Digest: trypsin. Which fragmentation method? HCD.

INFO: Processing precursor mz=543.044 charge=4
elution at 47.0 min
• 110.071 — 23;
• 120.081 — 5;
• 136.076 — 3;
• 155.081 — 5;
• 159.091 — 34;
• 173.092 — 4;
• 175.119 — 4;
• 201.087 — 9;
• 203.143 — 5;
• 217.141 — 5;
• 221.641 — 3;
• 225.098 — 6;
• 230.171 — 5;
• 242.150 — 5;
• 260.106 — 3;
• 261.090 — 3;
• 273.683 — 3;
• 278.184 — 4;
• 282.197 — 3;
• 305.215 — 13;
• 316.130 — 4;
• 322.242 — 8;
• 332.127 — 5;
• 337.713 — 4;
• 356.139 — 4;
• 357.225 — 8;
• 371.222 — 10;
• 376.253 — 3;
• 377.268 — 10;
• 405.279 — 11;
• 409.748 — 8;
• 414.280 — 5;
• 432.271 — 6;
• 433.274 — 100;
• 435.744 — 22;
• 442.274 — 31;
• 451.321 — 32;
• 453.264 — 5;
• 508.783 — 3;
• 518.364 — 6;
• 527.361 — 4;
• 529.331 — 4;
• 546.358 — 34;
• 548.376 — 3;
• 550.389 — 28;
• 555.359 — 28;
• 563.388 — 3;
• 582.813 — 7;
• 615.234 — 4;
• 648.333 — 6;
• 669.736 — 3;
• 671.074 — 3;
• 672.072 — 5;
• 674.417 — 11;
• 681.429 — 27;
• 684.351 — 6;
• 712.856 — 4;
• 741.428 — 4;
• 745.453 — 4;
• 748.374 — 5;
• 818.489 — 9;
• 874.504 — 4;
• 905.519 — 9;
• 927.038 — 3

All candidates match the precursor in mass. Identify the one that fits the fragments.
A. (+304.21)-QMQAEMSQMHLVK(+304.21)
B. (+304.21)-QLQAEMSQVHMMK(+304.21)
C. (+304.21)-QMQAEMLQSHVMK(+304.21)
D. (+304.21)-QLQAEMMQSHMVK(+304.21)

D - (+304.21)-QLQAEMMQSHMVK(+304.21).

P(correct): 0.99
Fragment assignments: 110.071 -> immonium H | 173.092 -> AE-CO internal | 201.087 -> AE internal | 225.098 -> SH internal | 242.150 -> LQ internal | 260.106 -> MQ internal | 261.090 -> EM internal | 305.215 -> tag ion | 332.127 -> AEM internal | 356.139 -> SHM internal | 405.279 -> a1 | 409.748 -> y4++ | 433.274 -> b1 | 451.321 -> y1 | 453.264 -> y5++ | 508.783 -> y6-NH3++ | 518.364 -> a2 | 529.331 -> b2-NH3 | 546.358 -> b2 | 550.389 -> y2 | 582.813 -> y7++ | 648.333 -> y8++ | 674.417 -> b3 | 681.429 -> y3 | 712.856 -> y9++ | 745.453 -> b4 | 748.374 -> y10++ | 818.489 -> y4 | 874.504 -> b5 | 905.519 -> y5